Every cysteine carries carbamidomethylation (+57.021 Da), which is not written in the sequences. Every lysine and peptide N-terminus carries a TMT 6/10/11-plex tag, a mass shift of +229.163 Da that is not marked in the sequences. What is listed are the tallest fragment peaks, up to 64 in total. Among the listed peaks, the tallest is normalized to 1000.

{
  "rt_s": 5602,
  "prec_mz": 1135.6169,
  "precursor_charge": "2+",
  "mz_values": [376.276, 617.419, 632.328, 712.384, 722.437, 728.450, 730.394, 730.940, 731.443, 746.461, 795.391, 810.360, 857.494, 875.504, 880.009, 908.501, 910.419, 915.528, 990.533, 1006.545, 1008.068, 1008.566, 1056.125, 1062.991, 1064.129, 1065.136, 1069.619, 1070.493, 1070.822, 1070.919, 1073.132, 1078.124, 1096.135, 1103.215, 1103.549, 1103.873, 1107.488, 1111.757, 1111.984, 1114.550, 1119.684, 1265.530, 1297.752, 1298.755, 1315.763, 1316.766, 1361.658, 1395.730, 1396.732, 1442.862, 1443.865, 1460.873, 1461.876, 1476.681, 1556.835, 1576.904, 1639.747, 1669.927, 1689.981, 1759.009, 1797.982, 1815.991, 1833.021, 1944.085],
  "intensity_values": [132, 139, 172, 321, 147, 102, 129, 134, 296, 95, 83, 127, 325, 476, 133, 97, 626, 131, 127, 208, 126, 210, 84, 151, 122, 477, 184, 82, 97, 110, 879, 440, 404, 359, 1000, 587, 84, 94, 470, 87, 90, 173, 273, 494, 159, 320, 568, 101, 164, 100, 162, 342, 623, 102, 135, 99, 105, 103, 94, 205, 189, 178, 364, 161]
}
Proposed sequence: NAS[Phospho]LDKIDEELQK [near certain, 99%]
Modifications: phosphorylation on S3 | Calculated mass: 2269.2175 Da | Share of listed intensity explained: 20% | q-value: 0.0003 | Protein's organism: Plasmodium falciparum
Assignments:
376.28 y1
617.42 y3
712.38 b5-98
728.45 y4-18
730.94 y8^2+
746.46 y4
810.36 b5
857.49 y5-18
875.50 y5
990.53 y6
1297.75 b8-98
1395.73 b8
1396.73 b8 isotope
1442.86 y8-18
1443.87 y8-18 isotope
1460.87 y8

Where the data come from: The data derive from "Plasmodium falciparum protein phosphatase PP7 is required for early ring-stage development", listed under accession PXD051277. The analysed material came from Plasmodium falciparum 3D7. Protein digestion was performed with trypsin. How were the spectra acquired? On Orbitrap Eclipse, using CID.